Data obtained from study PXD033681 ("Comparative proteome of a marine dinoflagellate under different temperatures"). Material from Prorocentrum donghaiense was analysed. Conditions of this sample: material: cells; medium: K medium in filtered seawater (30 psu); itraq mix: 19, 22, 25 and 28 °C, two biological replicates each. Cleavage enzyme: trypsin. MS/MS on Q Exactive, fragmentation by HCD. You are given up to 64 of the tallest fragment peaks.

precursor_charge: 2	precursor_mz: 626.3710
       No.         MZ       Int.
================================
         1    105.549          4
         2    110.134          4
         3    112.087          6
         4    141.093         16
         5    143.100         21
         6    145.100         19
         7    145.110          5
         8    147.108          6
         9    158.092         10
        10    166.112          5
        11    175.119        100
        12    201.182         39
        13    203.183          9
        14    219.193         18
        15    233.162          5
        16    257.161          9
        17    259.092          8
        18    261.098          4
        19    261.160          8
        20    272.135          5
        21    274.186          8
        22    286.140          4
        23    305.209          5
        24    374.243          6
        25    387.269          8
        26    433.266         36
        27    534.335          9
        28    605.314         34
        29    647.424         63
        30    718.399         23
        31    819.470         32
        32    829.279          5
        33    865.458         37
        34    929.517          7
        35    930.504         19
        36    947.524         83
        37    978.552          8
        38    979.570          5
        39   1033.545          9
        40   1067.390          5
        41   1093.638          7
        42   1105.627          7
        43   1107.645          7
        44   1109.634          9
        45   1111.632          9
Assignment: (itraq8)-QGDLFLVR
Certainty: 0.99
Mods: an iTRAQ 8-plex tag on the N-terminus | Calculated mass: 1250.7290 Da | Matched intensity: 55% | Bond coverage: 6 of 7 | Order not shown by the fragments: G2-D3
Peak annotations:
112.087,R-NH3 immonium
158.092,y1-NH3
175.119,y1
233.162,int(LF-CO)
257.161,y2-NH3
261.160,int(LF)
274.186,y2
286.140,int(GDL)
305.209,intact tag
374.243,int(LFL)
387.269,y3
433.266,b1
534.335,y4
605.314,b3
647.424,y5
718.399,b4
819.470,y7
865.458,b5
978.552,b6